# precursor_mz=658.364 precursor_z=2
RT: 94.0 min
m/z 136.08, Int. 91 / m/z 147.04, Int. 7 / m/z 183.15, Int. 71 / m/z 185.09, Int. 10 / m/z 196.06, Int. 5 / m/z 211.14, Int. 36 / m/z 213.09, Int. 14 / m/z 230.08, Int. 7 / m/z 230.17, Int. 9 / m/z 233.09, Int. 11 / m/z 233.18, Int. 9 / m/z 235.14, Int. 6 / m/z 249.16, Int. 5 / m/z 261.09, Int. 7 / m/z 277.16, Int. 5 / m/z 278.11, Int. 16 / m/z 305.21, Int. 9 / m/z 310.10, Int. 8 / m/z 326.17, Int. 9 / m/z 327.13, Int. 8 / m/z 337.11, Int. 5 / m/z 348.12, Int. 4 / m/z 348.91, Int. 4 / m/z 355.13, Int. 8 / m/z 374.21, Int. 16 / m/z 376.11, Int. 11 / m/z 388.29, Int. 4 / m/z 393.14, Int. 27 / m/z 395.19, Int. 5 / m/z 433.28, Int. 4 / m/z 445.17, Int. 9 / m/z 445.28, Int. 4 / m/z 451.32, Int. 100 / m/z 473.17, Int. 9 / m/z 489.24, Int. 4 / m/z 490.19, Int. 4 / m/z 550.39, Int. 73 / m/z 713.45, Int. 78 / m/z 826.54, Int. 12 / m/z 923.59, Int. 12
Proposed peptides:
  YNDPIYVK[TMTpro] (prob. 0.99)
Mods: a TMTpro tag on K8
Molecular formula: C56[13C]7H95N11[15N]2O17
Calculated monoisotopic mass: 1314.7144 Da
Share of listed intensity explained: 86%
Cleavages seen: 6 of 7
Stretches of unproven order: Y1-N2
Assignments: 451.32 y1, 136.08 immonium Y, 713.45 y3, 550.39 y2, 183.15 internal PI-CO, 211.14 internal PI, 393.14 b3, 278.11 b2, 374.21 internal PIY, 213.09 internal DP, 923.59 y5, 826.54 y4, 376.11 b3-NH3, 185.09 internal DP-CO, 326.17 internal DPI, 305.21 cleaved tag, 473.17 b4-NH3, 327.13 internal NDP, 261.09 b2-NH3, 230.08 internal ND, 277.16 internal IY, 249.16 internal IY-CO, 489.24 internal DPIY, 490.19 b4

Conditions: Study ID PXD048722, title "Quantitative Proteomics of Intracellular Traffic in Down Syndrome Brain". The sample analysed here came from Mus musculus. The study asks whether chronic fluoxetine treatment in young adulthood changes the synaptic proteome of the cerebral cortex in the Ts65Dn Down syndrome mouse model compared with euploid littermates. Male trisomic and euploid mice received fluoxetine or water from 28 to 88 days of age (4 per group), and synaptic fractions were compared by multiplexed quantitative proteomics. Sample conditions: strain: Ts65Dn x B6C3F1 offspring; material: cerebral cortex synaptic fraction; extract: Triton-insoluble synaptic fraction. Enzymatic digestion was performed using trypsin. MS instrument: Orbitrap Fusion.